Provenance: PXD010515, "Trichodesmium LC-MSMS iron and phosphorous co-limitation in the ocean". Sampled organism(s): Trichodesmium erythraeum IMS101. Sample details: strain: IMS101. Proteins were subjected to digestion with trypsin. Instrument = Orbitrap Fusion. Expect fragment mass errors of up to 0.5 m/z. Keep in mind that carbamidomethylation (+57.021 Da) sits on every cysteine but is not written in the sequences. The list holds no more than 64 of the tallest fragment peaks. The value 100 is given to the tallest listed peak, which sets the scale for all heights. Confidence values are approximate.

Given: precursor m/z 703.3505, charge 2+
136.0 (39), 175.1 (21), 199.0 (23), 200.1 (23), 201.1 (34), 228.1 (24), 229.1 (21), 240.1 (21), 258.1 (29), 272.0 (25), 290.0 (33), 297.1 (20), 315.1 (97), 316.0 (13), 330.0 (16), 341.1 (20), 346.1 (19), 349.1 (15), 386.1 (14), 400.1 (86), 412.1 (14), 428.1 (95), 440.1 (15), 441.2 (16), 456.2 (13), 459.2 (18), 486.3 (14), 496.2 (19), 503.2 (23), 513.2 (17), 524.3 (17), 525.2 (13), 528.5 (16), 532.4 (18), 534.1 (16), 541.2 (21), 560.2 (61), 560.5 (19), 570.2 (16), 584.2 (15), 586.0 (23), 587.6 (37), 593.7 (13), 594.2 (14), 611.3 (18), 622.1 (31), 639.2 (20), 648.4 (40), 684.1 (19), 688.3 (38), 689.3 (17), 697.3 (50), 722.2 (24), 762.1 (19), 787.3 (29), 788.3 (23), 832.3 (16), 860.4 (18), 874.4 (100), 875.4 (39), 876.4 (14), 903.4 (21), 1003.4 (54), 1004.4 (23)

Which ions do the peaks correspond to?
503.2 → y4
560.2 → y5 +G
688.3 → y6 +Q
787.3 → y7 +V
874.4 → y8 +S
1003.4 → y9 +E
290.0 → b3 +SSD
903.4 → b9
272.0 → b3-H2O
175.1 → y1 or b2
689.3 → y6+i
875.4 → y8+i
1004.4 → y9+i

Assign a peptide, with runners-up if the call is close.
SSDLESVQGSLQR, 99%

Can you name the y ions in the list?
y4, y5, y6, y7, y8 and y9.

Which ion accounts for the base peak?
mz=874.4; ion=y8; description=the last 8 residues (SVQGSLQR), charge 1+

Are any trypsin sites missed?
Missed cleavages: none.